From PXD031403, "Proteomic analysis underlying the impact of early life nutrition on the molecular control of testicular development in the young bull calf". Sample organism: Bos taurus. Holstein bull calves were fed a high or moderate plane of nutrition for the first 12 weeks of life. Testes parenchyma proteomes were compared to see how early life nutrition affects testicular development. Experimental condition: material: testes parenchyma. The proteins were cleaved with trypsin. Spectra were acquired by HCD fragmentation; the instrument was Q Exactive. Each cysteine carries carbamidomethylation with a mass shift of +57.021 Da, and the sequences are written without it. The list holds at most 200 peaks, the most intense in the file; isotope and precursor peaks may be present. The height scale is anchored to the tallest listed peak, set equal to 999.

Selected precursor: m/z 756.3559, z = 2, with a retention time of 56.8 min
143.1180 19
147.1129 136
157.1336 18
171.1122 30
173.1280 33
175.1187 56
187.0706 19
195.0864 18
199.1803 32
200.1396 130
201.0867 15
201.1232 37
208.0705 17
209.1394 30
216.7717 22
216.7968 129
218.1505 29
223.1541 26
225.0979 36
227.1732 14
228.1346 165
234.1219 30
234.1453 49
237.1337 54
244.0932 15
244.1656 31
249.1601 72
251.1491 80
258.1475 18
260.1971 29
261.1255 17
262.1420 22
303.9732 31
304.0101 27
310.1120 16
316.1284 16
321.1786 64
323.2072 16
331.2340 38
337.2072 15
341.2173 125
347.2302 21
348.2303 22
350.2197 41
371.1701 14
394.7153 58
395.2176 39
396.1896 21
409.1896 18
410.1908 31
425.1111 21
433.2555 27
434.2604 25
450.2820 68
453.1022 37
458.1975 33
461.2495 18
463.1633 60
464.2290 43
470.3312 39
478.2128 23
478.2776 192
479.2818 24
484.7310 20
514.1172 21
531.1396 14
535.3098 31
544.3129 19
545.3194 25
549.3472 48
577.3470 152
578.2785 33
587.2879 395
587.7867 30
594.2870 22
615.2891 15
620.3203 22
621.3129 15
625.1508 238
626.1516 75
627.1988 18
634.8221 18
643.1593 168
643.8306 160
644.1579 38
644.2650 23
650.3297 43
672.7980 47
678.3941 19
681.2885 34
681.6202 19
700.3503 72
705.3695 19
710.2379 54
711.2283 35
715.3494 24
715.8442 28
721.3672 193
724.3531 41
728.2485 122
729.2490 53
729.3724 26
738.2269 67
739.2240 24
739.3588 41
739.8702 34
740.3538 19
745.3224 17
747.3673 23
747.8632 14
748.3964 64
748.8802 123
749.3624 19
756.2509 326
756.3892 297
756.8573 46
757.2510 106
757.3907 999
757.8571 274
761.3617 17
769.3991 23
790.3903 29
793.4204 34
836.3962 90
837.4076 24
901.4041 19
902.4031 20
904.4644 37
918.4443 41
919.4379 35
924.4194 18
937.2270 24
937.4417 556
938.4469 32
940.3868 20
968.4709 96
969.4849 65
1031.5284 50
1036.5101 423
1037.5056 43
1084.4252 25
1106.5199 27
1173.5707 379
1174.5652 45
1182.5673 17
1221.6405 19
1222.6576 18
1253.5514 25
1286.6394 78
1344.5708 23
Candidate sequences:
#1 EGFM[+15.9949]LQNEEASIK - fairly high
Modified residues: oxidation on M4
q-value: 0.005
From protein: Guanylate binding protein family member 6 (LOC513659, F1N1I1)
Residues: 392-404
Measured neutral mass: 1510.697 Da
Peak labels: y_1 (147.1129), b_2 (187.0706), y_2 (260.1971), b_3-H2O (316.1284), y_3 (347.2302), b_4-H2O (463.1633), precursor-CH4SO 2+ (724.3531), y_7 (790.3903), b_8-CH4SO (901.4041), b_8-CH4SO isotope (902.4031), y_8 (918.4443), y_9 (1031.5284)